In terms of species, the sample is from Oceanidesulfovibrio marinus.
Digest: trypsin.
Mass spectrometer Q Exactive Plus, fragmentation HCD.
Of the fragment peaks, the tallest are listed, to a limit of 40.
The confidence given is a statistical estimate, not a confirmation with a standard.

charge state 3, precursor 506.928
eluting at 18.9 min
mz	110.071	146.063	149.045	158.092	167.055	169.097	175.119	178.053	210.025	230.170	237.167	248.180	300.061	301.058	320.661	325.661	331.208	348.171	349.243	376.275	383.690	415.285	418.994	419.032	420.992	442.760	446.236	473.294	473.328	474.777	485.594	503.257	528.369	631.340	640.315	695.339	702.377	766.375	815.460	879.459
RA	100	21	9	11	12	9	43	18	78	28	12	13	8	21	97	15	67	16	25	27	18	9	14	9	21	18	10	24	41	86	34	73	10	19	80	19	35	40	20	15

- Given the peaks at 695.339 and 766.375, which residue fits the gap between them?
  The gap is 71.036, which matches alanine (A), residue mass 71.037.

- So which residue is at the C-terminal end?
  It is arginine (R).

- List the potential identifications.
  1. [TMT6plex]-FM[Oxidation]GNAIHGDVGR [firm, 99%]

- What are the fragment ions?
    110.071 imm H
  158.092 y1-17
  175.119 y1
  230.170 intact tag
  320.661 y6^2
  331.208 y3
  349.243 a1
  446.236 y4
  485.594 precursor-64^3
  503.257 y5
  631.340 b4-64
  640.315 y6
  695.339 b4
  702.377 b5-64
  766.375 b5
  815.460 b6-64
  879.459 b6

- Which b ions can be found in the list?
  b4, b5 and b6.

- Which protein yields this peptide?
  ABC transporter permease (DQK91_19550, A0A6P1ZBP9), residues 67 to 78.

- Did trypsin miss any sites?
  There are none.